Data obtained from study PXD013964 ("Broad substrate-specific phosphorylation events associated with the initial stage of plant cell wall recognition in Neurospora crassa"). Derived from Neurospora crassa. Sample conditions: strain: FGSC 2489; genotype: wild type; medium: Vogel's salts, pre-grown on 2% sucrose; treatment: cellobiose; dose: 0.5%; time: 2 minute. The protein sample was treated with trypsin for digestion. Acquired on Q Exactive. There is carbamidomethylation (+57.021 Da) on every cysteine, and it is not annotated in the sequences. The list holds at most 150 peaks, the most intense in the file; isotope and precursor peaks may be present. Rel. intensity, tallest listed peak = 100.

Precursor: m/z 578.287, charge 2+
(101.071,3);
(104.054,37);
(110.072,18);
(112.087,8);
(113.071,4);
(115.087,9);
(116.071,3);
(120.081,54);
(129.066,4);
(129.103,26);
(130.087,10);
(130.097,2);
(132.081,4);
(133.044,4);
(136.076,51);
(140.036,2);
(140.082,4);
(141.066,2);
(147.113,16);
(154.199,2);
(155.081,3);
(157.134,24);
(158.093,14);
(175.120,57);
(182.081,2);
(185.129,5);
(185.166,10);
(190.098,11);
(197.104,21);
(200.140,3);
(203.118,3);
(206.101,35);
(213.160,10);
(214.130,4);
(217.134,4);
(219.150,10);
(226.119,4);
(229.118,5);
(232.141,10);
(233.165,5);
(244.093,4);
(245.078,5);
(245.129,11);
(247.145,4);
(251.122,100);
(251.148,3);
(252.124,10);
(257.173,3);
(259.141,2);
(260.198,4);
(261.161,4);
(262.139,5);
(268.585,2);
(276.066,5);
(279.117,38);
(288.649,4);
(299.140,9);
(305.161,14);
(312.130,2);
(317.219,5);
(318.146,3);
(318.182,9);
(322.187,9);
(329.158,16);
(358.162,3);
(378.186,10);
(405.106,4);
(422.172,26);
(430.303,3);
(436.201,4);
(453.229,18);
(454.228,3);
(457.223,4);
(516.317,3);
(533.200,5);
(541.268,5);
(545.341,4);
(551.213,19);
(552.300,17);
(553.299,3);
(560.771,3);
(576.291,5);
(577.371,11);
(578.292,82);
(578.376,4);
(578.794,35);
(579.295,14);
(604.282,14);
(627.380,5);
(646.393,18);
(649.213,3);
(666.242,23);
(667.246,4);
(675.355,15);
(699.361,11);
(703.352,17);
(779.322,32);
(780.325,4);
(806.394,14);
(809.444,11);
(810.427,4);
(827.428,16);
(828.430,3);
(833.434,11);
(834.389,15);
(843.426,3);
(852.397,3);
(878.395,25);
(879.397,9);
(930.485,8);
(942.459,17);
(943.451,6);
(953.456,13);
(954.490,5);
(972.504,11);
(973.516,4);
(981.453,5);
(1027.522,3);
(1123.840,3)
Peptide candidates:
1. GRDQFVMFR	99%
PTMs: none; Chemical formula: C51H78N16O13S; Matched intensity: 41%; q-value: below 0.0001; From protein: Eukaryotic translation initiation factor 3 subunit B (prt-1, Q7S464); Protein's organism: Neurospora crassa; Neutral mass: 1154.559 Da; Order taken from the database: G1-R2
Explained peaks: 101.071 imm(Q), 104.054 imm(M), 112.087 imm(R-NH3), 120.081 imm(F), 158.093 y1-NH3, 175.120 y1, 197.104 b2-NH3, 214.130 b2, 305.161 y2-NH3, 312.130 b3-NH3, 322.187 y2, 329.158 b3, 378.186 internal FVM, 436.201 y3-NH3, 453.229 y3, 454.228 y3 M+1, 457.223 b4, 541.268 y8-NH3²⁺, 552.300 y4, 553.299 y4 M+1, 576.291 a5, 578.292 parent²⁺, 578.794 parent²⁺ M+1, 579.295 parent²⁺ M+2, 604.282 b5, 675.355 a6, 699.361 y5, 703.352 b6, 806.394 a7, 827.428 y6, 828.430 y6 M+1, 834.389 b7, 942.459 y7, 981.453 b8